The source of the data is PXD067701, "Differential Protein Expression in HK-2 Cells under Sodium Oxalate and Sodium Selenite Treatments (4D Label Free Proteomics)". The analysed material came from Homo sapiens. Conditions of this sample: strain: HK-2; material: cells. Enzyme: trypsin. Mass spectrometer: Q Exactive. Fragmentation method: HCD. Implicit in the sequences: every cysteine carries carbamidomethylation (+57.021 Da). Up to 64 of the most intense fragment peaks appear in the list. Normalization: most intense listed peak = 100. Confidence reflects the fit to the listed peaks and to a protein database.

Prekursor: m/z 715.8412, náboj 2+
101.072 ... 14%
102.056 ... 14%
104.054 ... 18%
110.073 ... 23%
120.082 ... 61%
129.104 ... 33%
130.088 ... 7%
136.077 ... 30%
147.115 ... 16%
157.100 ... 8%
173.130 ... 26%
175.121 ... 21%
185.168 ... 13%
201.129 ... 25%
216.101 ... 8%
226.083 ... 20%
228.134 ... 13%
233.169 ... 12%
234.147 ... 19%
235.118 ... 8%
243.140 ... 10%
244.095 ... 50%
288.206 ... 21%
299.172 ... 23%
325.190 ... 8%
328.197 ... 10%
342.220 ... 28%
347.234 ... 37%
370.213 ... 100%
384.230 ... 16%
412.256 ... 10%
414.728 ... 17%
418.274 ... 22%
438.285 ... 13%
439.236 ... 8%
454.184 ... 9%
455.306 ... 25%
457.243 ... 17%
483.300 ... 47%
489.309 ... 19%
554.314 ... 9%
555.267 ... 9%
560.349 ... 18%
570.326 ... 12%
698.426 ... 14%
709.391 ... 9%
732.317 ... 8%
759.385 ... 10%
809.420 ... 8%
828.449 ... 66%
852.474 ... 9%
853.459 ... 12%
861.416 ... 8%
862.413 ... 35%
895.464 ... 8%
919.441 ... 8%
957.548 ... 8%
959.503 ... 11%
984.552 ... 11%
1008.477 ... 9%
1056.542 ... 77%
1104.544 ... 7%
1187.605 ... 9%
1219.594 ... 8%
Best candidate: ENMPMPWEQIR (prob. 99%)
Monoisotopic mass: 1429.6482 Da | Organism: Homo sapiens | Precursor neutral mass: 1429.668 Da | Peptide ends: one end was not made by the enzyme
Fragment annotation: 1056.542 y(8)+ | 828.449 y(6)+ | 244.095 b(2)+ | 175.121 y(1)+ | 288.206 y(2)+ | 226.083 b(2)-H2O+ | 104.054 Imm-M | 414.728 y(6)++ | 101.072 Imm-Q | 102.056 a(1)+ | 959.503 y(7)+ | 454.184 b(4)-H2O+ | 216.101 a(2)+